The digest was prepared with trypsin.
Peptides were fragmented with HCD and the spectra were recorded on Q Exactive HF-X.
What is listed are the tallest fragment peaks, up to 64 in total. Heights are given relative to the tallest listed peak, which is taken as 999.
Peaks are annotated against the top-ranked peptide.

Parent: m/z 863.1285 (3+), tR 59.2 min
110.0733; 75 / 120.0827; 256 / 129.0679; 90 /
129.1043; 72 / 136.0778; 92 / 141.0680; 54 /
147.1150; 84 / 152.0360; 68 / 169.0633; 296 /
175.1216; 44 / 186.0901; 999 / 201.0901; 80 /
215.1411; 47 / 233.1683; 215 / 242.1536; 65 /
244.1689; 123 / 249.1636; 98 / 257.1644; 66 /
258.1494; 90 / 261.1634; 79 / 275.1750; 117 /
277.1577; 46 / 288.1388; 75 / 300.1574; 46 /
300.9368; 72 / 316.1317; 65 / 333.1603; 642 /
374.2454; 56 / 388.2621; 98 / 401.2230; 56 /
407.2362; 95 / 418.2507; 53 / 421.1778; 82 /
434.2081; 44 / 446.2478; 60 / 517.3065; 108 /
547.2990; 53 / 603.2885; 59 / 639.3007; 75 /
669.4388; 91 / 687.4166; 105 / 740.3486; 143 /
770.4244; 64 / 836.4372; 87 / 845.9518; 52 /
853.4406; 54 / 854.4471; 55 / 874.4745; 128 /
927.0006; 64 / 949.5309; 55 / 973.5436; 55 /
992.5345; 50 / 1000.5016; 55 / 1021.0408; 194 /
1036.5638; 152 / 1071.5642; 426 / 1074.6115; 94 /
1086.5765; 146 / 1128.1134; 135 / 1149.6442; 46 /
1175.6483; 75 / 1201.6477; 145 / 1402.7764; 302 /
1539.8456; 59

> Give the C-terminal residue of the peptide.
K, that is, lysine.

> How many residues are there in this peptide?
The peptide is 23 residues long.

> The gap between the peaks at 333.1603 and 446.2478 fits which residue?
Observed 113.0875, residue mass 113.0841, matched to leucine or isoleucine (L/I).

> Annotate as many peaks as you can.
imm(H) at 110.0733, imm(F) at 120.0827, y1-H2O at 129.1043, imm(Y) at 136.0778, y1 at 147.1150, b2-NH3 at 169.0633, b2 at 186.0901, int AE at 201.0901, int IT at 215.1411, int FI-CO at 233.1683, int IQ at 242.1536, int YL-CO at 249.1636, y2-H2O at 257.1644, y2-NH3 at 258.1494, int FI at 261.1634, y2 at 275.1750, int YL at 277.1577, int GIE at 300.1574, b3-NH3 at 316.1317, b3 at 333.1603, y3 at 388.2621, a4 at 418.2507, b4 at 446.2478, y4 at 517.3065, b5 at 547.2990, int PDINY at 603.2885, y6 at 687.4166, y13 2+ at 770.4244, y16 2+ at 927.0006, y17 2+ at 992.5345, y18 2+ at 1021.0408, y19 2+ at 1071.5642, y20 2+ at 1128.1134, y21 2+ at 1201.6477, y12 at 1402.7764, y13 at 1539.8456

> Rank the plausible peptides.
GQFITGMAELHPDINYLGIEIQK
Probability correct: 0.99

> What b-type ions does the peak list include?
b2, b3, b4 and b5.